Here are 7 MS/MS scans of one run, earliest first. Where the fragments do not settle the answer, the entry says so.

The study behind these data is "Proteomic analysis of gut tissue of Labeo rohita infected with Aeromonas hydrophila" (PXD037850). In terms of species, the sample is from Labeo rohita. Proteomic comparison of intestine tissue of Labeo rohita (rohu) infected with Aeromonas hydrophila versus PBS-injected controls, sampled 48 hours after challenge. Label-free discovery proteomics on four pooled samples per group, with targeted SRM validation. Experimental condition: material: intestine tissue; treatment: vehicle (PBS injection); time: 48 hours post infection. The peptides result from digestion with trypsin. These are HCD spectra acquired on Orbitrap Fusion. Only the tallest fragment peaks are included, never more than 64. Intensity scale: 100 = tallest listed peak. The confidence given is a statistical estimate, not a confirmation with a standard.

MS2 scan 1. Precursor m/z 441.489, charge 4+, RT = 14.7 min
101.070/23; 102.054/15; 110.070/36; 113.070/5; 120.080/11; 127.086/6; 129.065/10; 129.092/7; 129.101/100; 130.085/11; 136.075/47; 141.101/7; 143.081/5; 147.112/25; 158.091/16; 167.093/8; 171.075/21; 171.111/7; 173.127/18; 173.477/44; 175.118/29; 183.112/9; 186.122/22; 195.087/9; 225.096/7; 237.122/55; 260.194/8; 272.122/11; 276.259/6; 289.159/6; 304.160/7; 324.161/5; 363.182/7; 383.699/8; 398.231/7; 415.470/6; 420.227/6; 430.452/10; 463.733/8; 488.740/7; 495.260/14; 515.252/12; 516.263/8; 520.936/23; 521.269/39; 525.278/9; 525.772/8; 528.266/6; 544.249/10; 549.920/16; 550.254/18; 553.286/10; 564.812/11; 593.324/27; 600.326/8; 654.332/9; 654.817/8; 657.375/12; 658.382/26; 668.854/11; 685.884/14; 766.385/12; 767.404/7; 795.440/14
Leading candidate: GATYGKPVH(+57.02)HGVNQIK
Assignment confidence: 85%
From protein: 60S ribosomal protein L15 (H4Q32_005685, A0ABQ8LP69)
Marked peaks: {"y1": 147.112, "y2": 260.194, "y6": 658.382, "y7": 795.440, "y7++": 398.231, "y8++": 495.260, "y10++": 593.324, "y11++": 657.375, "y12++": 685.884, "y13++": 767.404, "b2": 129.065, "b10++": 553.286, "y1-H2O": 129.101, "y1-NH3": 130.085, "a2": 101.070, "PVH(+57.02)H internal": 528.266, "immonium H": 110.070, "immonium Y": 136.075}

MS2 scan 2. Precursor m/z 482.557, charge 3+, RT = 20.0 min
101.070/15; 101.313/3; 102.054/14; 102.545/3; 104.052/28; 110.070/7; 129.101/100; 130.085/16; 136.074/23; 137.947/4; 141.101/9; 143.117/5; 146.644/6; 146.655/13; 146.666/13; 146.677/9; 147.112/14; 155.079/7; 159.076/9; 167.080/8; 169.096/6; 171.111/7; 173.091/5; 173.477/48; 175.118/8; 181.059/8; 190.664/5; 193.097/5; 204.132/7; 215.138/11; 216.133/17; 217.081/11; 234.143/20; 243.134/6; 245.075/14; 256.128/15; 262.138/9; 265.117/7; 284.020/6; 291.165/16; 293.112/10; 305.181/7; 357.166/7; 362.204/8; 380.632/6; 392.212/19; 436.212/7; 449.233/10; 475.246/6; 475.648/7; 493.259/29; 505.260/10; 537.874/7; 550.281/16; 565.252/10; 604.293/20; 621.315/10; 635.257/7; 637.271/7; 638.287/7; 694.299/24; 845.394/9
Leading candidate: (+57.02)-SKYEEMQTSASK
Assignment confidence: 65%
Marked peaks: {"y1": 147.112, "y2": 234.143, "y3": 305.181, "y4": 392.212, "y5": 493.259, "y6": 621.315, "b3": 436.212, "b4": 565.252, "b5": 694.299, "y1-H2O": 129.101, "y1-NH3": 130.085, "y2-H2O": 216.133, "y5-H2O": 475.246, "y6-NH3": 604.293, "b2-NH3": 256.128, "immonium Q": 101.070, "immonium E": 102.054, "immonium M": 104.052, "immonium Y": 136.074}

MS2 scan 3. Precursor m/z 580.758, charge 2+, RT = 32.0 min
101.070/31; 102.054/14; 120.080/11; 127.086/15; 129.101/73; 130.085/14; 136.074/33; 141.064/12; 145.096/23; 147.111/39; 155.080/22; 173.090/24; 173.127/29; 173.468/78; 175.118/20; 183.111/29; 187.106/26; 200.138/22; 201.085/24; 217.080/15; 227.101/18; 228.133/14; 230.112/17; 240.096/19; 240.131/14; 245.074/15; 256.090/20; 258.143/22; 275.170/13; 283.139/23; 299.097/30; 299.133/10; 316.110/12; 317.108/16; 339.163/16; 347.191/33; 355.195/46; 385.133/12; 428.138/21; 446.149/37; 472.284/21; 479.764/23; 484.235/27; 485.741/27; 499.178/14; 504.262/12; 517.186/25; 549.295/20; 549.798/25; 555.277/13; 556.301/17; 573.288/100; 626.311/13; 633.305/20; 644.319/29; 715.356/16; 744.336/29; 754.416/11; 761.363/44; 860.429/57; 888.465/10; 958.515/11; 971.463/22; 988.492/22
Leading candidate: (+43.01)-GTDEAAPEKEA
Assignment confidence: 80%
Marked peaks: {"y3": 347.191, "y5": 573.288, "y6": 644.319, "y7": 715.356, "b3": 317.108, "b4": 446.149, "b5": 517.186, "y2-H2O": 201.085, "y5-H2O": 555.277, "y6-H2O": 626.311, "b3-H2O": 299.097, "b4-H2O": 428.138, "b5-H2O": 499.178, "AAP internal": 240.131, "DEA internal": 316.110, "PEK internal": 355.195, "PEKE internal": 484.235, "immonium E": 102.054}

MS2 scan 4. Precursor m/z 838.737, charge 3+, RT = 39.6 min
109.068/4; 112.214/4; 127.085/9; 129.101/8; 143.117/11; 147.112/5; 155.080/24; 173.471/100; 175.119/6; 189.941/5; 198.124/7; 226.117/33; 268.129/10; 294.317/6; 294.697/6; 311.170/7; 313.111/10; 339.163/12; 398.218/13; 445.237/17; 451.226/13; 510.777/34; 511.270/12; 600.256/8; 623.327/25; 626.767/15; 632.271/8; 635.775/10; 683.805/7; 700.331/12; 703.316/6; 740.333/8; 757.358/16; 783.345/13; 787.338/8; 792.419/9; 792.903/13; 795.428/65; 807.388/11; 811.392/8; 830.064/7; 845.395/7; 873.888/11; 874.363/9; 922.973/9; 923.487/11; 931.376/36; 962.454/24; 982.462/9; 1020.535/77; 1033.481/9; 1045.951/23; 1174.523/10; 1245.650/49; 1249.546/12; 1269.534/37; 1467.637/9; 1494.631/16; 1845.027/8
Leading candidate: GDRGETGNSGPP(+15.99)GAPGAPGAPGPVGPSGK
Assignment confidence: 35%
Marked peaks: {"y1": 147.112, "y5": 445.237, "y9": 795.428, "y9++": 398.218, "y11": 923.487, "y12": 1020.535, "y12++": 510.777, "y15": 1245.650, "y15++": 623.327, "b8": 787.338, "b9": 874.363, "b10": 931.376, "b14": 1269.534, "b15++": 683.805, "b17": 1494.631, "y1-H2O": 129.101, "b14-NH3++": 626.767, "GP-CO internal": 127.085, "GP internal": 155.080, "GAP internal": 226.117, "GPP(+15.99) internal": 268.129, "GPVG internal": 311.170, "PP(+15.99)GA internal": 339.163, "PGAPGA internal": 451.226}

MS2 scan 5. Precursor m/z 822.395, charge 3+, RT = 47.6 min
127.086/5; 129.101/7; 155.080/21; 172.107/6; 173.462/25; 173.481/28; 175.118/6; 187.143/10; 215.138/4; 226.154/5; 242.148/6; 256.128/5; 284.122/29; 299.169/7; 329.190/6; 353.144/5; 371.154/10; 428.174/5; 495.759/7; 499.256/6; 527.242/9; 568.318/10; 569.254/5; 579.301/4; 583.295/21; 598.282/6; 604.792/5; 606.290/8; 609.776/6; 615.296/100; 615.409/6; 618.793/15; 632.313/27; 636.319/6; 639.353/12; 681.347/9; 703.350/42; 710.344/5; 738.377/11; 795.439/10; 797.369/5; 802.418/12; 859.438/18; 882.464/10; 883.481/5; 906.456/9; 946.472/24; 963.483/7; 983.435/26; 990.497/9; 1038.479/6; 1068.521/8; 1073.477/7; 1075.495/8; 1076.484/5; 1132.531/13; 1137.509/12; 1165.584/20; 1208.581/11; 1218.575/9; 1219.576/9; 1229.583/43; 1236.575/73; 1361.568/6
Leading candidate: GDTGPAGP(+15.99)KGEPGVPGESGVAGVM(+15.99)GPR
Assignment confidence: 50%
Other candidates: GDTGP(+15.99)AGPKGEPGVPGESGVAGVM(+15.99)GPR 15%
The site of the modification is ambiguous.
Marked peaks for the first candidate: {"y1": 175.118, "y3": 329.190, "y6": 632.313, "y7": 703.350, "y8": 802.418, "y9": 859.438, "y10": 946.472, "y12": 1132.531, "y13": 1229.583, "y13++": 615.296, "b5": 428.174, "b9": 797.369, "b11": 983.435, "b13": 1137.509, "b13++": 569.254, "b14": 1236.575, "b14++": 618.793, "y6-CH4SO": 568.318, "y7-CH4SO": 639.353, "y9-CH4SO": 795.439, "y13-CH4SO": 1165.584, "y13-CH4SO++": 583.295, "y13-H2O++": 606.290, "b14-H2O": 1218.575, "a14": 1208.581, "GP-CO internal": 127.086, "GP internal": 155.080, "P(+15.99)K internal": 242.148, "TGP internal": 256.128, "GEP internal": 284.122, "GP(+15.99)K internal": 299.169, "DTGP internal": 371.154, "PGESGV internal": 527.242, "b14-H2O isotope": 1219.576}

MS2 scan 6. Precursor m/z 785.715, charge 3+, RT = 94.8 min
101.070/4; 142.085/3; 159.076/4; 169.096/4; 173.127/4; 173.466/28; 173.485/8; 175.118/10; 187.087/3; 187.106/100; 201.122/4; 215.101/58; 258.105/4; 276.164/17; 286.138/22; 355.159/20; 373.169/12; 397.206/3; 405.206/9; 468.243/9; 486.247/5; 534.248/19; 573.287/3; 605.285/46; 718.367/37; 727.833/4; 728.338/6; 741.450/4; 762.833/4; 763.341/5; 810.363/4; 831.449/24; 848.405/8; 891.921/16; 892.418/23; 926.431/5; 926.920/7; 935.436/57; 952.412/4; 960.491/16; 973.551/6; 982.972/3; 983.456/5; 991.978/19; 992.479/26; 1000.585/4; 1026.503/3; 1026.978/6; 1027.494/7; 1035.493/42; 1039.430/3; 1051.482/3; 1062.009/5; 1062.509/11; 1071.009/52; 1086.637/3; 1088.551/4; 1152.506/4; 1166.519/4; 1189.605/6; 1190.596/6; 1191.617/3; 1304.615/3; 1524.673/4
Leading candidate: none found

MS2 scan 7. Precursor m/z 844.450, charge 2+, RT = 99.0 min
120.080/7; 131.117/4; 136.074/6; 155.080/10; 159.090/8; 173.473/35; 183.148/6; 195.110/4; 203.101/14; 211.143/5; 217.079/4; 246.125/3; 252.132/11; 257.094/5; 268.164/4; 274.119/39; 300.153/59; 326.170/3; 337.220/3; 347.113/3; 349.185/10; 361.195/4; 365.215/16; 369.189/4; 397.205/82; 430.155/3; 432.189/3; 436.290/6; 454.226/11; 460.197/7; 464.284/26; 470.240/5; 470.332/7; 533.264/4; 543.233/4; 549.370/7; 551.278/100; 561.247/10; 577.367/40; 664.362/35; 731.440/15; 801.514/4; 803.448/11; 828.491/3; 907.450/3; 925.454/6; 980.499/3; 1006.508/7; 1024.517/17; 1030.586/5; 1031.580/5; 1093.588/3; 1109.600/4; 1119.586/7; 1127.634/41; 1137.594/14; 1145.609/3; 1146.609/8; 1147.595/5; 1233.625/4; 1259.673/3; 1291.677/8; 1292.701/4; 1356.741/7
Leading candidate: LC(+57.02)WTPPGLVLPGPPPS
Assignment confidence: 99%
From protein: Alpha-2-HS-glycoprotein (H4Q32_000002, A0ABQ8LHC0)
Marked peaks: {"y2": 203.101, "y3": 300.153, "y4": 397.205, "y5": 454.226, "y6": 551.278, "y7": 664.362, "y11": 1030.586, "y12": 1127.634, "b2": 274.119, "b3": 460.197, "b4": 561.247, "b8": 925.454, "b9": 1024.517, "b10": 1137.594, "b12": 1291.677, "y6-H2O": 533.264, "b4-H2O": 543.233, "b8-H2O": 907.450, "b9-H2O": 1006.508, "b10-H2O": 1119.586, "a2": 246.125, "PG internal": 155.080, "LP-CO internal": 183.148, "PP internal": 195.110, "LP internal": 211.143, "PPG internal": 252.132, "PGL internal": 268.164, "C(+57.02)W internal": 347.113, "PGPP internal": 349.185, "PPGL internal": 365.215, "PPGLV internal": 464.284, "PPGLVL internal": 577.367, "immonium W": 159.090}